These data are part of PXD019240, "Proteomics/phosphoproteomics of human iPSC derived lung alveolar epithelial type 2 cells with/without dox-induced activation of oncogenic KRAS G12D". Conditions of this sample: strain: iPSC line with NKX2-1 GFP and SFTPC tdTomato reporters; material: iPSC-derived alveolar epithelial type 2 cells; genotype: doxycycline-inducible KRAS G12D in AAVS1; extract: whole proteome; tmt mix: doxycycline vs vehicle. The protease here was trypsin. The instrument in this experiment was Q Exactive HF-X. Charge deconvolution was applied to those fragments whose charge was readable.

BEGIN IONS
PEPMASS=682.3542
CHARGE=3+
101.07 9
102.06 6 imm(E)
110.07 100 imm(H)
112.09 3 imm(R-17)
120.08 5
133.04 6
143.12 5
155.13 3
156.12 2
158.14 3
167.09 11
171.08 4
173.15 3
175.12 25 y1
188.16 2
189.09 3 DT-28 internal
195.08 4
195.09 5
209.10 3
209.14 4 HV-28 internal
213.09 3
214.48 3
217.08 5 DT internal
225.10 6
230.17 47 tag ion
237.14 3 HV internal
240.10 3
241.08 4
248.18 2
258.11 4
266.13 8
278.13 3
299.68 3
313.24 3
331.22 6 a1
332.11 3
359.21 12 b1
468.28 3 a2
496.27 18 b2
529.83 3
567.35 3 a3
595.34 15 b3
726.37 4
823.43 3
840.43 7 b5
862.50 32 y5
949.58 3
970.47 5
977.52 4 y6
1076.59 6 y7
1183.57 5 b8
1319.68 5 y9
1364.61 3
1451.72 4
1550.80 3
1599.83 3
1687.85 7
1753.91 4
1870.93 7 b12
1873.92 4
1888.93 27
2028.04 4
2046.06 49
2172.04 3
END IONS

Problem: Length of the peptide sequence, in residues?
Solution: A total of 13 residues.

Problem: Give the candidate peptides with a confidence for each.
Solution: [+229.1629]-EHVMNEVDTNK[+229.1629]DR
Confidence in the match: very high
Also possible: nothing close

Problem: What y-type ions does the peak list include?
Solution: y1, y5, y6, y7 and y9.

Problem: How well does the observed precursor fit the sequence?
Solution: The expected m/z is 682.3544, making the error -0.3 ppm.